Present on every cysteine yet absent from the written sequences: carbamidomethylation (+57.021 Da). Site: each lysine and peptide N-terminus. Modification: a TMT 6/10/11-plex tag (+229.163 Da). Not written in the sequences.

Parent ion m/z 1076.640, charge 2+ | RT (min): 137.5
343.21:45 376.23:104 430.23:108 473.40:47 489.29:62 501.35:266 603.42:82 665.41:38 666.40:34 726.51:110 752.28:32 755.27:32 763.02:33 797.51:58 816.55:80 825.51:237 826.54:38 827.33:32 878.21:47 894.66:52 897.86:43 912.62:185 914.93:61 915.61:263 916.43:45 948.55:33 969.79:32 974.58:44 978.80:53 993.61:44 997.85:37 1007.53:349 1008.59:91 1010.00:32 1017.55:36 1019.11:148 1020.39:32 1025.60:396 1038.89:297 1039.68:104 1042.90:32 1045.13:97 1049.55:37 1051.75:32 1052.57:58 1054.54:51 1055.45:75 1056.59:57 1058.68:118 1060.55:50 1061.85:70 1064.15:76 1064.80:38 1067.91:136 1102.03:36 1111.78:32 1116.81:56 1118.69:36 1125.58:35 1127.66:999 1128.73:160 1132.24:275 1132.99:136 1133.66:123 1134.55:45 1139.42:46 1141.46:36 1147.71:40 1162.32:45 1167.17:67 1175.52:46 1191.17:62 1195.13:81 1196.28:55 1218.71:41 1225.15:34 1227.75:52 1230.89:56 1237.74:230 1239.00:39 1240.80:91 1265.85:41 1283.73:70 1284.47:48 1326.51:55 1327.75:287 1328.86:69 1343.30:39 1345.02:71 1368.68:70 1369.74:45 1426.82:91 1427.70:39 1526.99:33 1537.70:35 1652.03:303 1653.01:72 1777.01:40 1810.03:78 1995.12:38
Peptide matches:
#1 ISAPQVSIPDVNVNLK [secure]
Elemental formula: C91[13C]8H168N22[15N]2O28 | Explained intensity: 55% | Bond coverage: 12 of 15 | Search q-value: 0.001 | From protein: Neuroblast differentiation-associated protein AHNAK (AHNAK, Q09666) | Location: 5189-5204 | Organism: Homo sapiens | Neutral mass: 2151.265 Da
Annotation: 343.21 is b1, 376.23 is y1, 430.23 is b2, 473.40 is a3, 489.29 is y2, 501.35 is b3, 603.42 is y3, 726.51 is b5, 797.51 is a6, 816.55 is y5, 825.51 is b6, 894.66 is b7-H2O, 912.62 is b7, 915.61 is y6, 916.43 is y6 13C, 1007.53 is b8-H2O, 1025.60 is b8, 1067.91 is parent-H2O 2+, 1127.66 is y8, 1128.73 is y8 13C, 1237.74 is b10, 1240.80 is y9, 1327.75 is y10, 1328.86 is y10 13C, 1426.82 is y11, 1427.70 is y11 13C, 1652.03 is y13, 1653.01 is y13 13C, 1777.01 is b15, 1810.03 is y15

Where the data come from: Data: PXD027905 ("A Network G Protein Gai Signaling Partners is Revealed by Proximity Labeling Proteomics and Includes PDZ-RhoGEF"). The sample under study is from Homo sapiens. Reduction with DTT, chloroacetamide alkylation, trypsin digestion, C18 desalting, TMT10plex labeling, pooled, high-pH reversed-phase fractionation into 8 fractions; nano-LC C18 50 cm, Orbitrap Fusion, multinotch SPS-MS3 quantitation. The peptides result from digestion with trypsin. MS instrument: Orbitrap Fusion | fragmentation: CID. Low-resolution MS/MS; allow 0.5 m/z on fragment masses.